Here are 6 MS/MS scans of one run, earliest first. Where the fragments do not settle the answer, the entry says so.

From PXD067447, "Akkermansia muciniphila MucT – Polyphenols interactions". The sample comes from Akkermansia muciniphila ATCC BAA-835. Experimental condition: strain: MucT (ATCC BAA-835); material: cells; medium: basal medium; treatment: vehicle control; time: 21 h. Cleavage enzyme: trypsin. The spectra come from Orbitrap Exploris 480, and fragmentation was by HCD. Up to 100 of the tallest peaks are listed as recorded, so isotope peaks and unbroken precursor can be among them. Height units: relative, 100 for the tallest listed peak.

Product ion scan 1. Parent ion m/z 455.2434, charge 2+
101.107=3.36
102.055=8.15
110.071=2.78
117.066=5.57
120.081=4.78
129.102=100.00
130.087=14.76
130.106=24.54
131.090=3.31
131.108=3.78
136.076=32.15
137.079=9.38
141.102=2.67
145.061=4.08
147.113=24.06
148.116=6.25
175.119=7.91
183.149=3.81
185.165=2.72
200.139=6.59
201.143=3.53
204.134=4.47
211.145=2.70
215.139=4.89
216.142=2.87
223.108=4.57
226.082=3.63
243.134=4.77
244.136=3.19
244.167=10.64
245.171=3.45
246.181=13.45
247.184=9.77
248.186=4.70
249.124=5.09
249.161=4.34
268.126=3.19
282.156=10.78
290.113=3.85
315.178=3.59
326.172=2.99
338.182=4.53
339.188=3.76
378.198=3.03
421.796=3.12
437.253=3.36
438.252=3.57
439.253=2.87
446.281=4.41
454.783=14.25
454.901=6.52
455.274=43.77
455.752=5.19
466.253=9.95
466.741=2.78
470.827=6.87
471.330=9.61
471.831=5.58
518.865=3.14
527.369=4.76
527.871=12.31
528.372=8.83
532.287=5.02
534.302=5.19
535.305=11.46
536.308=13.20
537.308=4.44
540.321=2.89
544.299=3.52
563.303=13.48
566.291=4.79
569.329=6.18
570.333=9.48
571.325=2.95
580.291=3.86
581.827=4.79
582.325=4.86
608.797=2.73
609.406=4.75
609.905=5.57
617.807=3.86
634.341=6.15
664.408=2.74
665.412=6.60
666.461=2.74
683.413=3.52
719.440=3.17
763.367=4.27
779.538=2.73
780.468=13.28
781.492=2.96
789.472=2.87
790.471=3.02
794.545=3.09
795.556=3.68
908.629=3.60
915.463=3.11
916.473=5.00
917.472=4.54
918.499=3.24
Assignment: unknown

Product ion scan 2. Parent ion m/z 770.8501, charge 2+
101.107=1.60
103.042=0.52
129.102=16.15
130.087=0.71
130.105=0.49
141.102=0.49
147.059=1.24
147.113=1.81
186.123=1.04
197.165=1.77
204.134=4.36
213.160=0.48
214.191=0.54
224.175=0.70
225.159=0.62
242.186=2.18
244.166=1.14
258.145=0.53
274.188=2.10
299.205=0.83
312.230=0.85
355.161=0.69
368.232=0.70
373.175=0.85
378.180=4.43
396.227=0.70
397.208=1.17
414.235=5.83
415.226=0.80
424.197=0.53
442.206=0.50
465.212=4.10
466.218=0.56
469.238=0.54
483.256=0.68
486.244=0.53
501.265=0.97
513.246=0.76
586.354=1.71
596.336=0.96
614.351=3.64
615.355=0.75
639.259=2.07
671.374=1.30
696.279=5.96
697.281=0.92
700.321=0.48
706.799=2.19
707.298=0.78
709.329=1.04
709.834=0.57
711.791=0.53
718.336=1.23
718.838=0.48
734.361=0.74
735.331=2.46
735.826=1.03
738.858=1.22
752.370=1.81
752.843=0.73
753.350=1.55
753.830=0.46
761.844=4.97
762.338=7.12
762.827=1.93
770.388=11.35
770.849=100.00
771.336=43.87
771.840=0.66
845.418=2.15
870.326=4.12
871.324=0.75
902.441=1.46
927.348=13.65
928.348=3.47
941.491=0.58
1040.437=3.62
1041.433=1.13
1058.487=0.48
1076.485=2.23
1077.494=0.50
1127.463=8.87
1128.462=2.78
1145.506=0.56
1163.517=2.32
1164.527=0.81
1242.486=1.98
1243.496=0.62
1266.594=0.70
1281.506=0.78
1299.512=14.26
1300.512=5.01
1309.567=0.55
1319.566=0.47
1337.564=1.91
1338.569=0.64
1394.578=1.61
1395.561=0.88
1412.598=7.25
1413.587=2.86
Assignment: unknown

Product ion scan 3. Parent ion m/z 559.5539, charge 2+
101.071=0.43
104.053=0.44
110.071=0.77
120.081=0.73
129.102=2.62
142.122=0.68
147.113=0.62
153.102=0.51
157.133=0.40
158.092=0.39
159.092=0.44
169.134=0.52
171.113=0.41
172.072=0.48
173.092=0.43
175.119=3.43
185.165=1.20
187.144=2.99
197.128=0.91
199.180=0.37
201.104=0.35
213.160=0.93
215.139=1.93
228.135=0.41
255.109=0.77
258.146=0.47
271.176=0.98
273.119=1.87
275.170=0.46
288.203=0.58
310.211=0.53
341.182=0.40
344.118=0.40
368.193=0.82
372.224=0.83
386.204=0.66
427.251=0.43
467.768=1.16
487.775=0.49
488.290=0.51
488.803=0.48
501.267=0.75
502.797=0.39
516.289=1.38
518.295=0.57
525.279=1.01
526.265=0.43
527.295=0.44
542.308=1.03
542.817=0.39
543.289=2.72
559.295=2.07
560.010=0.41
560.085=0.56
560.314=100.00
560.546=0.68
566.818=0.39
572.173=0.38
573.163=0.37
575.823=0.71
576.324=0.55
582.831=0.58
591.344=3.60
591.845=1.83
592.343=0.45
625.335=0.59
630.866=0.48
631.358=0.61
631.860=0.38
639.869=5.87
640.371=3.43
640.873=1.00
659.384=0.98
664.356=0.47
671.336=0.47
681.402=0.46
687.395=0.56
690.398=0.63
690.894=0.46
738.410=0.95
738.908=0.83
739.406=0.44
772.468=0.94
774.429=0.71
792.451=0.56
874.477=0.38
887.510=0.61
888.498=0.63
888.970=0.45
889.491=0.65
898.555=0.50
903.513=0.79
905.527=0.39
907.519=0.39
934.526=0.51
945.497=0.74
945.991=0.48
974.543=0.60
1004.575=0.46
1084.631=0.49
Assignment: unassigned

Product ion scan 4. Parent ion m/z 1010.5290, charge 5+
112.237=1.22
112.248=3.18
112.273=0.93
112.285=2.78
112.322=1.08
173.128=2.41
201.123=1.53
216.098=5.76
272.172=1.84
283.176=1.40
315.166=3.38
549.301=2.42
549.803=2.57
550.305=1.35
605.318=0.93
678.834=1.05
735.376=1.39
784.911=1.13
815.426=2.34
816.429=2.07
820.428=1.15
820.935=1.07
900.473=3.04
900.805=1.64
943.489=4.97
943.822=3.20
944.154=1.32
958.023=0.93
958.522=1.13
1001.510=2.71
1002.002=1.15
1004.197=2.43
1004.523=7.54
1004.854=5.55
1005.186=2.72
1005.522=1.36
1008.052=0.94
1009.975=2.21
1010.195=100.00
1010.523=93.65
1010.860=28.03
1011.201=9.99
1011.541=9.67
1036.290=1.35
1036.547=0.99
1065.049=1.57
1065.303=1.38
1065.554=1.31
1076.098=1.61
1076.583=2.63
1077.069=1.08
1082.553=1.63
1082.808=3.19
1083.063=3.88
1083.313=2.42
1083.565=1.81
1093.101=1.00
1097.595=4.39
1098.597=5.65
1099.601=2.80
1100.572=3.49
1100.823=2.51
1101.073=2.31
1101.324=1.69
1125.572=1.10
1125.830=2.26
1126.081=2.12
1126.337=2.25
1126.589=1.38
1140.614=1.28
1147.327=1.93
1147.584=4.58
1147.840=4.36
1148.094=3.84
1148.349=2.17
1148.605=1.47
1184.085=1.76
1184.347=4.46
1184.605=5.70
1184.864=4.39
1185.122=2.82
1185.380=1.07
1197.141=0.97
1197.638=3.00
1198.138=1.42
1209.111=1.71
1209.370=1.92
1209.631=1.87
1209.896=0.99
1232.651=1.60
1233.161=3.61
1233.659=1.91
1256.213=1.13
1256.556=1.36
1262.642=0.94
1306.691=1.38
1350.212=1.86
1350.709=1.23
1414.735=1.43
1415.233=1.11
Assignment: no peptide assigned

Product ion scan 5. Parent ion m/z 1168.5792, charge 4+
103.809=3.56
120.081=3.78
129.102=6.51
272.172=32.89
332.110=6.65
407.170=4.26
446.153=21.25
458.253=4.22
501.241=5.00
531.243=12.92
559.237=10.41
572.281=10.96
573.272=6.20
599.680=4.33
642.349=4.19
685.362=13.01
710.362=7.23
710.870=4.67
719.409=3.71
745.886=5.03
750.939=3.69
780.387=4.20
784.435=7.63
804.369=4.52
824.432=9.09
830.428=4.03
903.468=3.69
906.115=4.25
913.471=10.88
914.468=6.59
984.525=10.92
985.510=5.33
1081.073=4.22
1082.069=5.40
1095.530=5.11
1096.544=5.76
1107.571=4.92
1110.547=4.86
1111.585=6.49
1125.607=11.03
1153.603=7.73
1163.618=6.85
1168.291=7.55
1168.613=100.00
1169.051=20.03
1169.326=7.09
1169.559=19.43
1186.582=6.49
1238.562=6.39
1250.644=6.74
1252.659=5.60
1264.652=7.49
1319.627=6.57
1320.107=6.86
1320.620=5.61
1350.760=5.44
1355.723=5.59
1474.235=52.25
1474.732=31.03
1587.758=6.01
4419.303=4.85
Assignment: no peptide assigned

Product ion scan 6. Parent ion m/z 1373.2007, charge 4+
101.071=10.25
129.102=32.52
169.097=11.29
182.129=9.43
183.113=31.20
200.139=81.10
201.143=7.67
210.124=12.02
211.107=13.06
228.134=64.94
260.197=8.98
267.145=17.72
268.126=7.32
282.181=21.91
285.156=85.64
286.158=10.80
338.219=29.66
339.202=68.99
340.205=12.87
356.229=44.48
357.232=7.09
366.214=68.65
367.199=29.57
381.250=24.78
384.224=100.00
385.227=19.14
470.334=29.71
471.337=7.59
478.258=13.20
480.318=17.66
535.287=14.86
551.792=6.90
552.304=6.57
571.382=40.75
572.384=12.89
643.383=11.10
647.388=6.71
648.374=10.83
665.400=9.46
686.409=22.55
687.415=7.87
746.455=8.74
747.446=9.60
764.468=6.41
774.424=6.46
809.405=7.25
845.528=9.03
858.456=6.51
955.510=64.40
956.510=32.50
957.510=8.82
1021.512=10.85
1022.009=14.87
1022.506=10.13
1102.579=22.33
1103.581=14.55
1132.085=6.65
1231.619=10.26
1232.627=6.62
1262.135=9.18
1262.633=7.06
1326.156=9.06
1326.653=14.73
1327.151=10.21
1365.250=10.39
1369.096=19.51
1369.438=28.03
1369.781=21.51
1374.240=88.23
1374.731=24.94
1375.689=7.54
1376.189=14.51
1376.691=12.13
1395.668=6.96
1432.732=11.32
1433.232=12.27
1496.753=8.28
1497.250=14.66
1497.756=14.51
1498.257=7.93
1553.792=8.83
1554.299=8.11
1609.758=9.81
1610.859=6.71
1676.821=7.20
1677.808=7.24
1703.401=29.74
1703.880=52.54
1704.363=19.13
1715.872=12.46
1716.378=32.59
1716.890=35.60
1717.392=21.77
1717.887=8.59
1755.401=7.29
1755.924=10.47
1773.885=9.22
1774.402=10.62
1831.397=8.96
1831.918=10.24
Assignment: no peptide assigned